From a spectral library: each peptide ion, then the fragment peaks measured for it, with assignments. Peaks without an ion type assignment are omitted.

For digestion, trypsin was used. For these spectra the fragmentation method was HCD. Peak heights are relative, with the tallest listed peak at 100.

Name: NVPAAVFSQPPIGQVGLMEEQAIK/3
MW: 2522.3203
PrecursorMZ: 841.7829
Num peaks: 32
120.081 62 immonium F
129.103 40 y1-H2O
130.087 16 y1-NH3
141.103 18 PA-CO internal
143.119 12 AV-CO internal
147.114 30 y1
169.098 31 PA internal
171.114 11 AV internal
183.150 21 PI-CO internal
186.125 100 a2
211.145 12 PI internal
214.120 28 b2
240.135 49 PAA internal
260.198 12 y2
308.199 15 PPI internal
339.204 41 VPAA internal
453.248 14 b5
459.294 11 y4
486.275 19 PAAVF internal
493.280 33 PPIGQ internal
552.319 14 b6
588.340 12 y5
592.351 12 PPIGQV internal
699.384 11 b7
717.381 21 y6
805.438 77 y15^2
848.422 32 y7
961.509 12 y8
1018.528 66 y9
1117.604 16 y10
1302.678 19 y12
1609.877 25 y15
Match probability: 0.99